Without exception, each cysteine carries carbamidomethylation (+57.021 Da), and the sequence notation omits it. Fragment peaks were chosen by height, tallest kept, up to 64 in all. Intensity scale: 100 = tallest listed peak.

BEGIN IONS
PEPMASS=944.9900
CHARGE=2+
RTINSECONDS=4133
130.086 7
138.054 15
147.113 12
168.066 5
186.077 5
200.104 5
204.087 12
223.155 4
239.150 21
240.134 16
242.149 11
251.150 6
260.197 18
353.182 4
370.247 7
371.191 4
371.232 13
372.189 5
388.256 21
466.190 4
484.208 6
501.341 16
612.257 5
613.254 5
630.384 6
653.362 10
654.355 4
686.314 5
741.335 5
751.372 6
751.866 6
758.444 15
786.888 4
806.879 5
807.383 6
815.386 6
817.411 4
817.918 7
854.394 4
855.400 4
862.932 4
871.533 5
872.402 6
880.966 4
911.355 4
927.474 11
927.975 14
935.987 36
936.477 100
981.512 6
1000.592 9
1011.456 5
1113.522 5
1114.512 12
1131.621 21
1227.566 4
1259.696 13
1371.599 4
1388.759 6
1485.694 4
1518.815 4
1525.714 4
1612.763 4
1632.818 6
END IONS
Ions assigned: 147.11 y1 +K; 260.20 y2 +L; 388.26 y3 +Q; 501.34 y4 +I; 630.38 y5 +E; 758.44 y6 +Q; 871.53 y7 +I; 1131.62 y9 +ME; 1259.70 y10 +K; 1388.76 y11 +E; 1632.82 y13 +DE; 880.97 y14++ +K; 372.19 b3 +QKD; 751.37 b12++; 815.39 b13++ +Q; 130.09 y1-NH3; 370.25 y3-H2O; 371.23 y3-NH3; 239.15 b2-H2O; 240.13 b2-NH3; 484.21 b4-NH3; 612.26 b5-H2O; 613.25 b5-NH3; 741.34 b6-NH3; 1113.52 b9-H2O; 1114.51 b9-NH3; 1371.60 b11-NH3; 686.31 b11-NH3++; 1612.76 b13-NH3; 806.88 b13-NH3++; 862.93 b14-H2O++; 935.99 precursor-H2O++; 936.48 precursor-NH3++; 242.15 internal-IQ; 353.18 internal-EIQ-H2O; 371.19 internal-EIQ; 807.38 b13-NH3++ 13C
Candidate: QKDEEKMEIQEIQLK, 0.99
Theoretical neutral mass: 1887.9612 Da
Precursor mass error: +2.3 ppm
Share of listed intensity explained: 72%
Precursor neutral mass: 1887.965 Da

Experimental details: Source organism: Homo sapiens. Sample details: material: saphenous vein tissue; clinical group: normal saphenous vein; extract: 4 M guanidine hydrochloride extract. Fragmented by HCD.